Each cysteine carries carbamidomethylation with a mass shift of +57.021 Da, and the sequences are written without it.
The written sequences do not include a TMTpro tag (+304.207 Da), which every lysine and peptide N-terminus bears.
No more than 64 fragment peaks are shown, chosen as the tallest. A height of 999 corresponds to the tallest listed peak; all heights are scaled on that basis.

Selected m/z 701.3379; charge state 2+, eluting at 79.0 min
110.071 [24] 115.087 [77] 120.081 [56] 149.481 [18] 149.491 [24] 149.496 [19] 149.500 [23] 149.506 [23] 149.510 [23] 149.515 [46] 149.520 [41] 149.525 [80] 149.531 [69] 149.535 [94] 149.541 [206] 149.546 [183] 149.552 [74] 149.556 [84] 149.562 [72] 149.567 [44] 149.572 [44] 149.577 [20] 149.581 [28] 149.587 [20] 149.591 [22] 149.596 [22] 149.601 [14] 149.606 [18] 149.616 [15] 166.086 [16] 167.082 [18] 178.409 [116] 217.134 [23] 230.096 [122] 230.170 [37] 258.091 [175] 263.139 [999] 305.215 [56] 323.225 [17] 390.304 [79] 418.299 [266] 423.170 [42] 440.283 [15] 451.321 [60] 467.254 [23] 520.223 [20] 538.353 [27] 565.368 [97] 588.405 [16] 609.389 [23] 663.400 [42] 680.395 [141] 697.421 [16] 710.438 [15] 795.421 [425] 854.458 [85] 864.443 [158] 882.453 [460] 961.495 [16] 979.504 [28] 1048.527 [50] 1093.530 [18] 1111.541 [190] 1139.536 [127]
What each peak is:
y1: 166.086
y2: 263.139
y3: 423.170
y4: 520.223
b1: 418.299
b2: 565.368
b3: 680.395
b4: 795.421
b5: 882.453
b6: 979.504
b7: 1139.536
b5-18: 864.443
b6-18: 961.495
a1: 390.304
a5: 854.458
a7: 1111.541
internal PC-28: 230.096
internal PC: 258.091
immonium F: 120.081
whole tag: 305.215
Best candidate: IFDDSPCPF (99%)
PTMs: only the fixed ones
Calculated mass: 1400.6607 Da
Precursor mass error: +0.4 ppm
Matched intensity: 65%
Bonds covered: 8 of 8
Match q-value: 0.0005

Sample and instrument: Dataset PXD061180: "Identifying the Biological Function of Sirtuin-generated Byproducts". The sample under study is from Homo sapiens. Recorded for this sample: strain: HCT116; material: cell lysate; extract: soluble fraction after 48-58 °C heat gradient; multiplexed treatments: water control, O-acetyl-ADP-ribose, ADP-ribose, nicotinamide, NAD, AMP (1 mM each). Proteolytic enzyme: trypsin. Acquisition: HCD on Orbitrap Fusion Lumos.